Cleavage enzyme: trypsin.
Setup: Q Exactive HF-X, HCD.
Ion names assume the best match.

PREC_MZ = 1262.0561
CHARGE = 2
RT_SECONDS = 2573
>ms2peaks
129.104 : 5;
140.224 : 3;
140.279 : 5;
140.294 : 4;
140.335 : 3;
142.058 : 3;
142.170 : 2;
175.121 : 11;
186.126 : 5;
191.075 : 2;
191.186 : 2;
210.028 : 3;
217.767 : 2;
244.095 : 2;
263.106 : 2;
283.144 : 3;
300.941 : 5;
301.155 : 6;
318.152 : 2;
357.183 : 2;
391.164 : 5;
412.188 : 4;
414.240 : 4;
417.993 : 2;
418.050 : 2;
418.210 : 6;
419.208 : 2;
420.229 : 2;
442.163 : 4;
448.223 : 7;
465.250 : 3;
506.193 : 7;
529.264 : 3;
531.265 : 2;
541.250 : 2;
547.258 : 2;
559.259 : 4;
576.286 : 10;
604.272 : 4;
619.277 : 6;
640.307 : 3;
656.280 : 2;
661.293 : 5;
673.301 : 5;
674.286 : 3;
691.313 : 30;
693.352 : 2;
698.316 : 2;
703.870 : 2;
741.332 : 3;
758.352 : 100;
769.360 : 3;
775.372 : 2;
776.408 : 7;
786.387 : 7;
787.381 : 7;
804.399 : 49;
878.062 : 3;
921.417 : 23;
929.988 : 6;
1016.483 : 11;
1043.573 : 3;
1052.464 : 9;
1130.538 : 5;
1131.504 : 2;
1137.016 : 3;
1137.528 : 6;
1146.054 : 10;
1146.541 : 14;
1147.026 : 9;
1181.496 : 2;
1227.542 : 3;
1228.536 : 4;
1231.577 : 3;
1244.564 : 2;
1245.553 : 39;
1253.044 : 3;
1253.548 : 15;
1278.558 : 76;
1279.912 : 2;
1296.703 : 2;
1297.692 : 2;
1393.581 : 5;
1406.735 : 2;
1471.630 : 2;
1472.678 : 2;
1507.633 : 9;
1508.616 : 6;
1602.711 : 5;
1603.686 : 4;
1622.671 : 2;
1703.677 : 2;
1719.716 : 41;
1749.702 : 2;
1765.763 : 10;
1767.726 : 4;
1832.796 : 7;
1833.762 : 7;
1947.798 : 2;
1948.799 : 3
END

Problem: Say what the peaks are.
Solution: 175.121 = y1; 186.126 = b2; 244.095 = QD internal; 263.106 = DF internal; 283.144 = b3-H2O; 301.155 = b3; 318.152 = YPG internal; 357.183 = QDL internal; 391.164 = DFQ internal; 418.210 = y3; 420.229 = a4; 442.163 = PDND internal; 448.223 = b4; 506.193 = DFQD internal; 547.258 = y4; 559.259 = b5-NH3; 576.286 = b5; 604.272 = y5; 661.293 = y6; 673.301 = b6-H2O; 674.286 = b6-NH3; 691.313 = b6; 741.332 = y7-NH3; 758.352 = y7; 776.408 = a7; 786.387 = b7-H2O; 787.381 = b7-NH3; 804.399 = b7; 921.417 = y8; 1016.483 = b9; 1052.464 = y9; 1130.538 = b10; 1181.496 = y10; 1227.542 = b11-H2O; 1228.536 = b11-NH3; 1245.553 = b11; 1253.044 = precursor-H2O++; 1253.548 = precursor-NH3++; 1278.558 = y11; 1393.581 = y12; 1507.633 = y13; 1602.711 = b14; 1622.671 = y14; 1719.716 = y15; 1765.763 = b15; 1832.796 = y16

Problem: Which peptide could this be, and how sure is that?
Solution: GKDFQDLPDNDPEMYPGGENER, probability 99%

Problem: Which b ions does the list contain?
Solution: b2, b3, b4, b5, b6, b7, b9, b10, b11, b14 and b15.

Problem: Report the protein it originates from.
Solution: Alanine--tRNA ligase (alaS, A0AB35G0M1, Leuconostoc gelidum), residues 177 to 198 (other genes whose proteins hold it: 1).